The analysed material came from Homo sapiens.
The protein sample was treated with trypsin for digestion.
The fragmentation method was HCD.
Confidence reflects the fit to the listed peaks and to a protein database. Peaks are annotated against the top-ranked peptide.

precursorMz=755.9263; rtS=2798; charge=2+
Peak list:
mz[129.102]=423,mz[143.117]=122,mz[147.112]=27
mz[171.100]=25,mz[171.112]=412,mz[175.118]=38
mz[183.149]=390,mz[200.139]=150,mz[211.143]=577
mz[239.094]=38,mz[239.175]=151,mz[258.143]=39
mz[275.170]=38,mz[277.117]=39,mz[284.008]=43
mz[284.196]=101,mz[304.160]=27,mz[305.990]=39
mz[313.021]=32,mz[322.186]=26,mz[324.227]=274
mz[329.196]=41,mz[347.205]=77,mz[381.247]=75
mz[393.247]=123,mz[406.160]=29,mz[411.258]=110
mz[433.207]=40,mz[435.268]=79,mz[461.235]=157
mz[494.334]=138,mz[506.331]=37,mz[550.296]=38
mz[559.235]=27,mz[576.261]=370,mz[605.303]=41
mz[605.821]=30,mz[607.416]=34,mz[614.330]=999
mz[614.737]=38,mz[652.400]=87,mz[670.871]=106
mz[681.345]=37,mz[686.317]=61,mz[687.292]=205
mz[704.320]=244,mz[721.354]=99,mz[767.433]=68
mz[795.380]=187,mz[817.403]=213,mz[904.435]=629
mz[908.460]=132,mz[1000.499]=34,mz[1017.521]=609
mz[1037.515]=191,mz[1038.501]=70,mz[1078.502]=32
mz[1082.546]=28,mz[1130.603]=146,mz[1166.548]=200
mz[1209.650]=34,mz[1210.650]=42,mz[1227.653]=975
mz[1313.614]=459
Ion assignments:
mz,ion
614.330,y11^2
1227.653,y11
904.435,y8
1017.521,y9
211.143,internal-IP
129.102,y1-H2O
171.112,b2
183.149,internal-IP-CO
576.261,y5
324.227,internal-IPL
704.320,y6
817.403,y7
687.292,y6-NH3
461.235,y4
1130.603,y10
494.334,b5
143.117,a2
411.258,internal-PLLS
670.871,y12^2
284.196,b3
652.400,internal-PLLSIQ
381.247,b4
1210.650,y11-H2O 13C
258.143,y2-NH3
275.170,y2
1000.499,y9-NH3
1209.650,y11-H2O
607.416,b6
605.821,y11-NH3^2
559.235,y5-NH3
147.112,y1
Peptide: VAIPLLSIQN[+0.9840]GEQK (confident, 99%)
Molecular formula: C67H115N17O22
Calculated monoisotopic mass: 1509.8403 Da
Precursor error: -1.5 ppm
Neutral mass: 1509.838 Da